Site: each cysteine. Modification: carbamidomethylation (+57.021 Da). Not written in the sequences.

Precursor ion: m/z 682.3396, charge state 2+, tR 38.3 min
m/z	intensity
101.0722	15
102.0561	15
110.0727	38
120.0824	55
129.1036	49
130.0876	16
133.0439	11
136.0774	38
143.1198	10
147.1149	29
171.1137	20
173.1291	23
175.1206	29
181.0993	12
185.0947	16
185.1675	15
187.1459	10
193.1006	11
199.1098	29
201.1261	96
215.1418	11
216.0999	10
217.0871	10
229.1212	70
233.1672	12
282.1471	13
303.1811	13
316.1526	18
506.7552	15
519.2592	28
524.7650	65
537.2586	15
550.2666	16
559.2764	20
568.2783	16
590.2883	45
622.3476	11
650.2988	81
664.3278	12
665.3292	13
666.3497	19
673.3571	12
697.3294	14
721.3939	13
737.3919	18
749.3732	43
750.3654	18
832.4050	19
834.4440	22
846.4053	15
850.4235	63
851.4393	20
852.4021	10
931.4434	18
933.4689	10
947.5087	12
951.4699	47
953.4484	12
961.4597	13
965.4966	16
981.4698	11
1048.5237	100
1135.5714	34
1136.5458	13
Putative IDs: {"DLSPTTVMSEGAR": "99%"}
Mods: none
Calculated mass: 1362.6449 Da
Precursor mass error: +14.4 ppm
Matched intensity: 53%
Source protein: Flavin reductase (NADPH) (BLVRB, P30043)
Location: 80-92
Protein's organism: Homo sapiens
Observed mass: 1362.665 Da
Specificity: one end was not made by the enzyme
Order taken from the database: D1-L2, S9-E10, G11-A12
Peak annotations: 102.0561: Imm-E; 171.1137: int PT-CO; 175.1206: y1; 181.0993: int PT-H2O; 185.0947: int SP; 199.1098: int PT; 201.1261: a2; 229.1212: b2; 303.1811: y3; 316.1526: b3; 519.2592: y5; 524.7650: y10²⁺; 559.2764: y11-H2O²⁺; 568.2783: y11²⁺; 650.2988: y6; 749.3732: y7; 832.4050: y8-H2O; 850.4235: y8; 933.4689: y9-H2O; 951.4699: y9; 1048.5237: y10; 1135.5714: y11

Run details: The specimen is from Homo sapiens. Experimental condition: strain: HK-2; material: cells; treatment: sodium oxalate. The peptides result from digestion with trypsin. The spectra come from Q Exactive, and fragmentation was by HCD.